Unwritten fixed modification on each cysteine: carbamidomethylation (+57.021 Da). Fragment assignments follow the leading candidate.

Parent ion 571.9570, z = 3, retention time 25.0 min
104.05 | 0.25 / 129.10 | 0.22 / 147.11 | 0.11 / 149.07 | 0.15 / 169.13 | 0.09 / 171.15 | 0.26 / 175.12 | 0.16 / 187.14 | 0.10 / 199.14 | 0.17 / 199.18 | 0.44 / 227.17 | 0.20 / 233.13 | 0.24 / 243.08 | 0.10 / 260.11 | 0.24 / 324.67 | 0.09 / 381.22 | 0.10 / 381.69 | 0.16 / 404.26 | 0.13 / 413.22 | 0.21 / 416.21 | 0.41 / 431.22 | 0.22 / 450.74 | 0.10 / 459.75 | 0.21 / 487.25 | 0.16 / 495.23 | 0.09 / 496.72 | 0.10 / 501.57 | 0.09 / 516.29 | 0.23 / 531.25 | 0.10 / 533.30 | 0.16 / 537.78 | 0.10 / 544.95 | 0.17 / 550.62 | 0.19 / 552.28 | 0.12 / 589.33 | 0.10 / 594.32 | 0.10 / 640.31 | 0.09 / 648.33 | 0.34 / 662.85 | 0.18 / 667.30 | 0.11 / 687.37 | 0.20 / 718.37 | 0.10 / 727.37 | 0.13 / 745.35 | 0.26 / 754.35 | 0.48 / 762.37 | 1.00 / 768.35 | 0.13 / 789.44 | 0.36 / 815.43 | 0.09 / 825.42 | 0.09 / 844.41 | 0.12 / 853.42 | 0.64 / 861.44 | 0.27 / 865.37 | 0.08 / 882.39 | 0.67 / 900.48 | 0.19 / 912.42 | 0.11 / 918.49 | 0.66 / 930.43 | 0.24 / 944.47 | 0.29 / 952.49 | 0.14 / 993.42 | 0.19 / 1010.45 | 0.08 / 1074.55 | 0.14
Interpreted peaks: 104.05 -> immonium M, 171.15 -> int(VV-CO), 175.12 -> y1, 199.14 -> int(VV), 233.13 -> a2, 324.67 -> y5^2, 381.69 -> y6^2, 404.26 -> y3, 431.22 -> y7^2, 533.30 -> y4, 537.78 -> y10^2, 550.62 -> parent-CH4SO^3, 594.32 -> y11^2, 640.31 -> b5, 648.33 -> y5, 662.85 -> y12^2, 718.37 -> y13-H2O^2, 727.37 -> y13^2, 745.35 -> y6-NH3, 754.35 -> b7, 762.37 -> y6, 825.42 -> a8, 844.41 -> y7-NH3, 853.42 -> b8, 861.44 -> y7, 952.49 -> b9, 1074.55 -> y10
Top candidate: M[Oxidation]IEHLGGVVNDETKR
Confidence: 99%
Modifications: oxidation on M1
Error: -1.4 ppm
Matched intensity: 46%
Probable second peptide in the scan: MQNTDEFTR, 2+, precursor 571.25. Ions: 260.11 -> b2, 552.28 -> y4, 667.30 -> y5, 768.35 -> y6, 882.39 -> y7, 1010.45 -> y8

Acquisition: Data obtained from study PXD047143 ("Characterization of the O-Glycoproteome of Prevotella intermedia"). Organism of origin: Prevotella intermedia ATCC 25611 = DSM 20706. Experimental condition: strain: ATCC 25611. The digesting enzyme was trypsin. Data acquired on Orbitrap Fusion Lumos.